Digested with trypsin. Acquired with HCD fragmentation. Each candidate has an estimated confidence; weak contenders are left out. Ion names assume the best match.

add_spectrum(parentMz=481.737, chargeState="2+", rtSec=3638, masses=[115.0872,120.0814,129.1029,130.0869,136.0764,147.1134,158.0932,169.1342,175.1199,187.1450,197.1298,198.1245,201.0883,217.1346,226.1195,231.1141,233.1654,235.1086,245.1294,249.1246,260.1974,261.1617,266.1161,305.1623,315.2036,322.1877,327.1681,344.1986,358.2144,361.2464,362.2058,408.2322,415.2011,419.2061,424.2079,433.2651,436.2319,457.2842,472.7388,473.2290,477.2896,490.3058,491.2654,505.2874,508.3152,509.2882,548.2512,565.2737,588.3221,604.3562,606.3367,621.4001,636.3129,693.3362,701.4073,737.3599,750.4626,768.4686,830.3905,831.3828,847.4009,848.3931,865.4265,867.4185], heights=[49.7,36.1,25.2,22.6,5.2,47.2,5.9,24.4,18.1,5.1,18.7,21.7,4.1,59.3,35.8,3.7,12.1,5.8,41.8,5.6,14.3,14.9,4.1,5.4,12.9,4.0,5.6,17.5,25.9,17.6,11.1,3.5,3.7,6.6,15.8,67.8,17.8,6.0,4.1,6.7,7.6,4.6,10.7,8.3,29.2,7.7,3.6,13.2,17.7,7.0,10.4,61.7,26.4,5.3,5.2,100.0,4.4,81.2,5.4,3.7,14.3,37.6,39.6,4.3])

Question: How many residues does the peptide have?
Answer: Its length is 8 residues.

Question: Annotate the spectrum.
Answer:
120.0814	immonium F
158.0932	y1-NH3
175.1199	y1
198.1245	a2
226.1195	b2
305.1623	y2-NH3
322.1877	y2
327.1681	b3
419.2061	y3-NH3
424.2079	y7-H2O^2
436.2319	y3
472.7388	prec-H2O^2
473.2290	prec-NH3^2
548.2512	y4-NH3
565.2737	y4
636.3129	y5
737.3599	y6
847.4009	y7-H2O
848.3931	y7-NH3
865.4265	y7

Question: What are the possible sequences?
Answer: PQTAENFR, 99%

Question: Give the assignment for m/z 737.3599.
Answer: Peak at m/z 737.3599, assigned y6: the last 6 residues (TAENFR), charge 1+.

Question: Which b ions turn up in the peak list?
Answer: b2 and b3.

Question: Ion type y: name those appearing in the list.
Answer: y1, y2, y3, y4, y5, y6 and y7.